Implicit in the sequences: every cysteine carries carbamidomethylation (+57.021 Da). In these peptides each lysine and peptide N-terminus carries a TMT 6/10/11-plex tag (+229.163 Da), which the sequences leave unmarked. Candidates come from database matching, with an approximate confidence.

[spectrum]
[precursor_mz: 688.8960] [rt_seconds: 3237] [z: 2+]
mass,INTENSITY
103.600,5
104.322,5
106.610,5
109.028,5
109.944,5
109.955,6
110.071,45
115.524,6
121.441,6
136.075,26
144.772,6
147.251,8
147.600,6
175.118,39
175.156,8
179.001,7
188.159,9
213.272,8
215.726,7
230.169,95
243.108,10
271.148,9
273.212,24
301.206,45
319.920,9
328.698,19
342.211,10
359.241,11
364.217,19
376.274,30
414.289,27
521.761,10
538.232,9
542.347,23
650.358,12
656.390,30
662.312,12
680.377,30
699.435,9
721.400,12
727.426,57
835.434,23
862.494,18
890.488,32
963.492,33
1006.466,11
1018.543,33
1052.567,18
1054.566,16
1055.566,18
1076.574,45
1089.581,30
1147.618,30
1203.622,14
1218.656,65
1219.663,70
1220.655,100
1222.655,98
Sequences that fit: {"ALQNAYQAIR": "confident, 99%"}
Modifications: only the fixed ones
Formula: C58[13C]4H102N17[15N]O17
Theoretical neutral mass: 1375.7775 Da
Intensity explained: 48%
Bond coverage: 9 of 9
Observed mass: 1375.777 Da
Order not fixed by the main ion series: none
Peak labels: 175.118 y1; 359.241 y3; 650.358 y5; 721.400 y6; 835.434 y7; 963.492 y8; 1076.574 y9; 301.206 b1; 414.289 b2; 542.347 b3; 656.390 b4; 727.426 b5; 890.488 b6; 1018.543 b7; 1089.581 b8; 342.211 y3-NH3; 273.212 a1; 699.435 a5; 862.494 a6; 680.377 precursor-NH3 2+; 136.075 imm(Y); 230.169 whole tag

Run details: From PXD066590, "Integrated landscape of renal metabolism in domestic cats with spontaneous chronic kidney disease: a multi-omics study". The origin of the sample is Felis catus. Sample conditions: material: kidney medulla. The enzyme used for digestion was trypsin. Acquisition instrument: Orbitrap Fusion Lumos.